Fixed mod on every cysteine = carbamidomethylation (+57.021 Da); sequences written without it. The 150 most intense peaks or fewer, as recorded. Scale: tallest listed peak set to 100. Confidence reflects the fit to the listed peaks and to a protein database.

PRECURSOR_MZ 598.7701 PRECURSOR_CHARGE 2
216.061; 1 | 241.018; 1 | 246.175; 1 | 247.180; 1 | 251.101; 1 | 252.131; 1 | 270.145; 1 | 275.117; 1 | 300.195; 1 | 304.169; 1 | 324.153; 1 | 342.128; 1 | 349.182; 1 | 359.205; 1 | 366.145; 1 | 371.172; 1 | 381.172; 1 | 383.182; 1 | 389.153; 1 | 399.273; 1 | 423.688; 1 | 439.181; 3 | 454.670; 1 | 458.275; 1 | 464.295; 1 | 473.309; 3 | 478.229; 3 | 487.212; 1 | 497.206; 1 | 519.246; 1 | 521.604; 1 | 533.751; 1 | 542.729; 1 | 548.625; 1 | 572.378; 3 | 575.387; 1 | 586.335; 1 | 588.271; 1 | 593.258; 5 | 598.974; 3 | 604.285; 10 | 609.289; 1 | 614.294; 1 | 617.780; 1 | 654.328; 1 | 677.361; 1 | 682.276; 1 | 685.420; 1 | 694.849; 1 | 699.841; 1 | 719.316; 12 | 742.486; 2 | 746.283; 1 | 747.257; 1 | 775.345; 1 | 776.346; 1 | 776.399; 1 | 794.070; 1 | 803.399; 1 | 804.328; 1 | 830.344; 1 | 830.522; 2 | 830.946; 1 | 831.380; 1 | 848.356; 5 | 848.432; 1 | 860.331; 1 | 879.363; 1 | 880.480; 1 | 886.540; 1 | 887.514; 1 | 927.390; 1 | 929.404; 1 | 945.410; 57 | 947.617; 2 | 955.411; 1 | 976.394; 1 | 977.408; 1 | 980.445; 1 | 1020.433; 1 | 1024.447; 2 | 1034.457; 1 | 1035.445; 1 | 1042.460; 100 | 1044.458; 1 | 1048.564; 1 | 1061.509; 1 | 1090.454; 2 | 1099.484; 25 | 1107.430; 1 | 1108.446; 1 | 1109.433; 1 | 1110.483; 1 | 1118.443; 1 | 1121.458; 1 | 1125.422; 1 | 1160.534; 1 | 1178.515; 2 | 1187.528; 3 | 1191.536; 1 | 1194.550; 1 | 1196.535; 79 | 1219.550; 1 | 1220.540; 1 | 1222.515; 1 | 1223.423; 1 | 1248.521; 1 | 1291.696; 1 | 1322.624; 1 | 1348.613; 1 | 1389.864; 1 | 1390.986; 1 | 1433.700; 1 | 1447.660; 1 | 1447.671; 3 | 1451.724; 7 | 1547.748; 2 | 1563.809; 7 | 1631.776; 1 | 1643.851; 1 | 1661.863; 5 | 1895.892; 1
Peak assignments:
  604.285 y(4)
  719.316 y(5)
  848.356 y(6)
  945.410 y(7)
  1042.460 y(8)
  1099.484 y(9)
  252.131 b(3)
  478.229 b(5)
  593.258 b(6)
  830.344 y(6)-H2O
  927.390 y(7)-H2O
  1024.447 y(8)-H2O
  1196.535 parent
  324.153 internal PPE
  342.128 internal PED
  439.181 internal PPED
Peptide call: PGPPEDWNER
Posterior probability: 0.99
Mods: none
Chemical formula: C52H73N15O18
Mass error: -0.1 ppm
Explained intensity: 74%
Backbone bonds with an ion: 6 of 9
Taxon: Homo sapiens
Cleavage: one end was not made by the enzyme

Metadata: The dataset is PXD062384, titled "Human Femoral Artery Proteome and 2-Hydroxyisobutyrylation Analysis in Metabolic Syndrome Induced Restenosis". The sample was prepared from Homo sapiens. enzyme=trypsin. The measurements were made on timsTOF Pro. The software merged each recognised isotope cluster into one peak at charge 1.